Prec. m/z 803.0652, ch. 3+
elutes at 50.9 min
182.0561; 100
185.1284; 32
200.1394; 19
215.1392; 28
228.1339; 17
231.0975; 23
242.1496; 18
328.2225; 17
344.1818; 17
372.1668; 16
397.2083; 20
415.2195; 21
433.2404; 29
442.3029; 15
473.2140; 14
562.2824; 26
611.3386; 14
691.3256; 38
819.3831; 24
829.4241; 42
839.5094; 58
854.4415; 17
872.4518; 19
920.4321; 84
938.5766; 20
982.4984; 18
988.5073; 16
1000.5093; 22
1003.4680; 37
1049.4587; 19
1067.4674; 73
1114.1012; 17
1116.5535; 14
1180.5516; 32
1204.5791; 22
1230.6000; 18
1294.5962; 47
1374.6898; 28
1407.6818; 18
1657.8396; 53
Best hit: LATELTGWQINIM[+15.9949]TQEESAQK (99%)
Mods: oxidation on M13 | Chemical formula: C103H167N27O37S | Calculated mass: 2406.1737 Da | Precursor mass error: +0.0 ppm | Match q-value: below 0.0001 | Organism: Cupriavidus necator | Order not shown by the fragments: L1-A2, T3-E4, L5-W8, S18-K21
Matched peaks:
182.0561; 100 <?>
185.1284; 32 <b2>
200.1394; 19 <IN-CO internal>
215.1392; 28 <LT internal>
228.1339; 17 <IN internal>
231.0975; 23 <TE internal>
242.1496; 18 <QI internal>
328.2225; 17 <?>
344.1818; 17 <TEL internal>
372.1668; 16 <GWQ internal>
397.2083; 20 <b4-H2O>
415.2195; 21 <b4>
433.2404; 29 <y4>
442.3029; 15 <?>
473.2140; 14 <TGWQ internal>
562.2824; 26 <y5>
611.3386; 14 <b6-H2O>
691.3256; 38 <y6>
819.3831; 24 <y7>
829.4241; 42 <?>
839.5094; 58 <?>
854.4415; 17 <b8-H2O>
872.4518; 19 <b8>
920.4321; 84 <y8>
938.5766; 20 <?>
982.4984; 18 <b9-H2O>
988.5073; 16 <?>
1000.5093; 22 <b9>
1003.4680; 37 <y9-CH4SO>
1049.4587; 19 <y9-H2O>
1067.4674; 73 <y9>
1114.1012; 17 <?>
1116.5535; 14 <y10-CH4SO>
1180.5516; 32 <y10>
1204.5791; 22 <?>
1230.6000; 18 <y11-CH4SO>
1294.5962; 47 <y11>
1374.6898; 28 <?>
1407.6818; 18 <y12>
1657.8396; 53 <?>

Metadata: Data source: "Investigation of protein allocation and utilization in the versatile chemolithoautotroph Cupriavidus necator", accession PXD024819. Organism(s): Cupriavidus necator H16. Digestion: trypsin. Which instrument and fragmentation? Q Exactive HF and HCD.